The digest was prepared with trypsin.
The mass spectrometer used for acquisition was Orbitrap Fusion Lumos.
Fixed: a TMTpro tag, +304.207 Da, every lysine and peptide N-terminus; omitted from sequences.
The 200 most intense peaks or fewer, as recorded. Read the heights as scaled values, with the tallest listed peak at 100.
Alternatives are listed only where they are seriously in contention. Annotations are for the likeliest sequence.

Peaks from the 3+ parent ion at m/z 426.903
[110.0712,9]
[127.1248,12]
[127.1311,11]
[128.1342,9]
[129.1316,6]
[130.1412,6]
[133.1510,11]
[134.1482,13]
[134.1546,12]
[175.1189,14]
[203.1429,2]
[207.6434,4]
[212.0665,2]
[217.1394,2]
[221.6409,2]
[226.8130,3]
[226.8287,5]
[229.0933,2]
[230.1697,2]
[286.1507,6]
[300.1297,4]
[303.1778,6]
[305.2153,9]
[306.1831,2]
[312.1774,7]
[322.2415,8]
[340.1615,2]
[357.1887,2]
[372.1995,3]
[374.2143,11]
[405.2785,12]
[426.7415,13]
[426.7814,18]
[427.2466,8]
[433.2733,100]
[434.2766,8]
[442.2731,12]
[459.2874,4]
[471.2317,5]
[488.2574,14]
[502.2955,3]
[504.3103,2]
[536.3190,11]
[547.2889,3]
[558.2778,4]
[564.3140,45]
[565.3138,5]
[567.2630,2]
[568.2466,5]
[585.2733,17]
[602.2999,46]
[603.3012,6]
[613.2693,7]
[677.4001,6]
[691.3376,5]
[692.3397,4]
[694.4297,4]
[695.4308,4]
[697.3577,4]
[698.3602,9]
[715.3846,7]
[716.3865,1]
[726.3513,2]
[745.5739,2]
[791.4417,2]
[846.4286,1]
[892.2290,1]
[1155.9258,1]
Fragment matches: 175.1189 -> y1 +R | 303.1778 -> y2 +Q | 374.2143 -> y3 +A | 488.2574 -> y4 +N | 602.2999 -> y5 +N | 715.3846 -> y6 +L | 846.4286 -> y7 +M | 433.2733 -> b1 +Q | 564.3140 -> b2 +M | 677.4001 -> b3 +L | 791.4417 -> b4 +N | 286.1507 -> y2-17 | 357.1887 -> y3-17 | 471.2317 -> y4-17 | 585.2733 -> y5-17 | 698.3602 -> y6-17 | 547.2889 -> b2-17 | 405.2785 -> a1 | 536.3190 -> a2 | 229.0933 -> int. NN | 300.1297 -> int. NNA | 305.2153 -> whole tag | 127.1248 -> tag reporter | 127.1311 -> tag reporter | 128.1342 -> tag reporter | 129.1316 -> tag reporter | 130.1412 -> tag reporter | 133.1510 -> tag reporter | 134.1482 -> tag reporter | 134.1546 -> tag reporter | 434.2766 -> b1 isotope | 565.3138 -> b2 isotope | 603.3012 -> y5 isotope | 716.3865 -> y6 isotope
Candidate: QMLNNAQR 99%
Mods: only the fixed ones | Calculated monoisotopic mass: 1277.6835 Da | Intensity explained: 73% | Bond coverage: 7 of 7 | Precursor neutral mass: 1277.687 Da | Residues the ladder does not order: none